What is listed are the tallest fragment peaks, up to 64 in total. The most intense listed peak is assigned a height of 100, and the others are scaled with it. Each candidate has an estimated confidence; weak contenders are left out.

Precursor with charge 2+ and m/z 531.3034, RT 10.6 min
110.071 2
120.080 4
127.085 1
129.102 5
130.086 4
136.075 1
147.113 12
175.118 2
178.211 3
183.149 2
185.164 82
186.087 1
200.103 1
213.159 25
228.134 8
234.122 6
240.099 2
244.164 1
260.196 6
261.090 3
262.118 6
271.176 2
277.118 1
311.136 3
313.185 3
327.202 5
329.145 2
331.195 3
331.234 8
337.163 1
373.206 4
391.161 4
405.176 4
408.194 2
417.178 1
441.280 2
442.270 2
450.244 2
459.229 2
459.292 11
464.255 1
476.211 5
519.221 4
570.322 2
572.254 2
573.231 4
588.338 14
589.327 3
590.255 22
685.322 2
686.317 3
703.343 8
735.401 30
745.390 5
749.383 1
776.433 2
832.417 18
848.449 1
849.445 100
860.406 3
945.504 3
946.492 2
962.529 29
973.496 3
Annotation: 120.080: imm. F | 129.102: y1-H2O+ | 130.086: y1-NH3+ | 147.113: y1+ | 185.164: a2+ | 200.103: int(QA) | 213.159: b2+ | 228.134: int(LN) | 234.122: int(NF-CO) | 260.196: y2+ | 262.118: int(NF) | 277.118: int(FE) | 311.136: int(EQA-H2O) | 313.185: int(QAI) | 327.202: b3+ | 329.145: int(EQA) | 331.234: y3+ | 391.161: int(NFE) | 405.176: int(FEQ) | 441.280: y4-H2O+ | 442.270: y4-NH3+ | 459.292: y4+ | 476.211: int(FEQA) | 519.221: int(NFEQ) | 570.322: y5-H2O+ | 588.338: y5+ | 735.401: y6+ | 832.417: y7-NH3+ | 849.445: y7+ | 945.504: y8-NH3+ | 962.529: y8+
Suggested sequence: VLNFEQAIK
Match probability: 99%
Cleavages seen: 8 of 8
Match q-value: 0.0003
Residues the ladder does not order: none

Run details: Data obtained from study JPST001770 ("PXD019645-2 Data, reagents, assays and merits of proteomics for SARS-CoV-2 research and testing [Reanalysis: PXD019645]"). Proteins were proteolysed with trypsin. Tandem mass spectra were obtained on Orbitrap Fusion Lumos.